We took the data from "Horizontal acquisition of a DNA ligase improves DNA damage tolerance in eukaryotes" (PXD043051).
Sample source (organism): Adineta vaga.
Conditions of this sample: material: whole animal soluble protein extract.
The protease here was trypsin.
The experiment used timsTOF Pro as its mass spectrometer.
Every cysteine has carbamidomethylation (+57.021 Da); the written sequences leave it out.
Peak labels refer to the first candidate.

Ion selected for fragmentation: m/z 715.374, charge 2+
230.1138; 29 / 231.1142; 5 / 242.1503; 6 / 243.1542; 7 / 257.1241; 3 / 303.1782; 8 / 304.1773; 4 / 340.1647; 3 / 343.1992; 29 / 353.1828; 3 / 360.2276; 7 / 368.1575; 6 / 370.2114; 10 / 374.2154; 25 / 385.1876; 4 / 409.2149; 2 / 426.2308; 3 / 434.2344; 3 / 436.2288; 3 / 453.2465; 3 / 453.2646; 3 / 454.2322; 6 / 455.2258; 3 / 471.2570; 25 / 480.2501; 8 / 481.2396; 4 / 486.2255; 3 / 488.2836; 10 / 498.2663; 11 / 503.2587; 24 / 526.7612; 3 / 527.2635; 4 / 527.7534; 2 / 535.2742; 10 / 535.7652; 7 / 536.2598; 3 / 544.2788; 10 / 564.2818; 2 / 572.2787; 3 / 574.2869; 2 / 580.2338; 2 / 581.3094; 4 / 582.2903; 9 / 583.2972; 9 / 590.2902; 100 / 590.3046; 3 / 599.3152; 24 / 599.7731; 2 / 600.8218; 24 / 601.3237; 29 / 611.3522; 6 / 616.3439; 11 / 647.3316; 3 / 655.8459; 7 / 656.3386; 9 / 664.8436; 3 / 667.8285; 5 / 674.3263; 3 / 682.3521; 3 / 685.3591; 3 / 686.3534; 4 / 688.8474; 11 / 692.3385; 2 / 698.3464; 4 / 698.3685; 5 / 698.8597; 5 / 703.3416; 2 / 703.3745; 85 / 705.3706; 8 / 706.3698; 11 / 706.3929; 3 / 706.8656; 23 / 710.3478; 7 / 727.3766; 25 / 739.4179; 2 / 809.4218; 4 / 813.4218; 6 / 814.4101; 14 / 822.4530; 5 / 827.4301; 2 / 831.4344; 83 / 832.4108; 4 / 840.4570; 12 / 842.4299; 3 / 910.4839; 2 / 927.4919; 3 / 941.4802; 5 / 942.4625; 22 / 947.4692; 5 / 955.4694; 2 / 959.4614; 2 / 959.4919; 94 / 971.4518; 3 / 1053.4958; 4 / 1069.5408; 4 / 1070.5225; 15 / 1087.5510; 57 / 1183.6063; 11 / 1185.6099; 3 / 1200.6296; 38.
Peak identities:
303.1782: y2 +QR
374.2154: y3 +A
503.2587: y4 +E
590.2902: y5 +S
703.3745: y6 +L
831.4344: y7 +Q
959.4919: y8 +Q
480.2501: y8++
1087.5510: y9 +Q
544.2788: y9++
1200.6296: y10 +L
600.8218: y10++
230.1138: b2 +TQ
343.1992: b3 +L
471.2570: b4 +Q
599.3152: b5 +Q
727.3766: b6 +Q
840.4570: b7 +L
927.4919: b8 +S
572.2787: y5-H2O
685.3591: y6-H2O
686.3534: y6-NH3
813.4218: y7-H2O
814.4101: y7-NH3
941.4802: y8-H2O
942.4625: y8-NH3
1069.5408: y9-H2O
1070.5225: y9-NH3
535.2742: y9-H2O++
535.7652: y9-NH3++
1183.6063: y10-NH3
655.8459: y11-H2O++
656.3386: y11-NH3++
453.2465: b4-H2O
454.2322: b4-NH3
581.3094: b5-H2O
582.2903: b5-NH3
710.3478: b6-NH3
822.4530: b7-H2O
706.3698: precursor-H2O++
706.8656: precursor-NH3++
242.1503: int(QL)
257.1241: int(QQ)
370.2114: int(QLQ)
498.2663: int(QLQQ)
601.3237: y10++ M+1
Proposed sequence: TQLQQQLSEAQR - confident
Chemical formula: C58H100N20O22
Theoretical neutral mass: 1428.7321 Da
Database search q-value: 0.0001
Observed mass: 1428.733 Da
Residues whose order the peaks leave open: T1-Q2, Q11-R12